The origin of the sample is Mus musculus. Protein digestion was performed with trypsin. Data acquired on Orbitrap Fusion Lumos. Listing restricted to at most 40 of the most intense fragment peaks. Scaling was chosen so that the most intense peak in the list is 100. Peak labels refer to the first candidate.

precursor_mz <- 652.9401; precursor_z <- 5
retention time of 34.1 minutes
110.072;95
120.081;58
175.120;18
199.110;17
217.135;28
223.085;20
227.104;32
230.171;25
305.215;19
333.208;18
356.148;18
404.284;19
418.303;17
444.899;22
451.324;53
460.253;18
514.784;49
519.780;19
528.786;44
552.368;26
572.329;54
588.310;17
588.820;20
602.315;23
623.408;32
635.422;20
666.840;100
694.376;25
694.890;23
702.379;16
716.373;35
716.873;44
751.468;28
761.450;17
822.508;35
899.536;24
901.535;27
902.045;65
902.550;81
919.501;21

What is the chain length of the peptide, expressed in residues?
Length: 23 residues.

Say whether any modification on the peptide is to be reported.
Yes. To report: a TMTpro tag on the N-terminus and a TMTpro tag on K23.

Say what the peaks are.
y1 +K[TMTpro] = 451.32, y2 +T = 552.37, y3 +A = 623.41, y4 +Q = 751.47, y5 +A = 822.51, y8^2 +PSH = 572.33, y10^2 +PF = 694.38, b1 +[TMTpro]-I = 418.30, b5 = 919.50, b5^2 = 460.25, b6^2 +H = 528.79, b7^2 +F = 602.32, b8^2 +E = 666.84, b8^3 = 444.90, b9^2 +V = 716.37, b6-H2O^2 = 519.78, int. PE-CO = 199.11, int. PE = 227.10, int. PEE = 356.15, immonium H = 110.07, immonium F = 120.08, cleaved tag = 305.22, b9^2 iso1 = 716.87

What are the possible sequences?
[TMTpro]-IHYNSHFEVPEESPFPSHAQATK[TMTpro] - confident

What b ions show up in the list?
b1, b5, b6, b7, b8 and b9.

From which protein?
Disks large-associated protein 4 (Dlgap4, B1AZP2), residues 74 to 96.

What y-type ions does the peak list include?
y1, y2, y3, y4, y5, y8 and y10.